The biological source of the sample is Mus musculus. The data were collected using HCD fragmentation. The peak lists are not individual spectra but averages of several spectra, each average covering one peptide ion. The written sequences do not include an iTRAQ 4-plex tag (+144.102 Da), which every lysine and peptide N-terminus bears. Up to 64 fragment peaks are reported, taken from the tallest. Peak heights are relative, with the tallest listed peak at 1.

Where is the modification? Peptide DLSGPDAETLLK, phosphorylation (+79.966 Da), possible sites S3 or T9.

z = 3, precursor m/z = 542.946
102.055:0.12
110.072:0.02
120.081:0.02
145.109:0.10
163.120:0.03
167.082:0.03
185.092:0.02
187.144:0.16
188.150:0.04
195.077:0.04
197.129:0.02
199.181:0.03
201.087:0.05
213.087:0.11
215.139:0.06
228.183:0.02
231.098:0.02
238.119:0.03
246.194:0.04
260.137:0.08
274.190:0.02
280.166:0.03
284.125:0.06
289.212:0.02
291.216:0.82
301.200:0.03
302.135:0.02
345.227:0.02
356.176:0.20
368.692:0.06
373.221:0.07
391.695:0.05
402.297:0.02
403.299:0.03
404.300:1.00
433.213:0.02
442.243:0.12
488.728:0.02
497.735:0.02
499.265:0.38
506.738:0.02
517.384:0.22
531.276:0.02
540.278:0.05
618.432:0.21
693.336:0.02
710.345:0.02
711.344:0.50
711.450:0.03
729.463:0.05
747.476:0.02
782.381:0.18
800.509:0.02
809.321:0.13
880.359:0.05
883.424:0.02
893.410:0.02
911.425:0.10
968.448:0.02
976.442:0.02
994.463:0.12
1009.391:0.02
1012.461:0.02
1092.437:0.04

S3 is the site: DLS[+79.9663]GPDAETLLK. For y4 at 618.432, b6 at 809.321 and b7 at 880.359, S3 gives a match and placement on T9 gives none.

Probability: 0.99
Matched peaks:
  102.055 Imm-E
  145.109 cleaved tag
  185.092 int PD-CO
  187.144 int TL-CO
  188.150 int TL-CO M+1
  197.129 int TL-H2O
  201.087 int AE
  213.087 int PD
  215.139 int TL
  231.098 int ET
  260.137 b1
  274.190 y1-NH3
  284.125 int PDA
  291.216 y1
  302.135 int AET
  345.227 a2
  373.221 b2
  404.300 y2
  442.243 b3-H3PO4
  499.265 b4-H3PO4
  517.384 y3
  618.432 y4
  711.344 b6-H3PO4
  729.463 y5-H2O
  747.476 y5
  782.381 b7-H3PO4
  800.509 y6-H2O
  809.321 b6
  880.359 b7
  911.425 b8-H3PO4
  1092.437 b9-H2O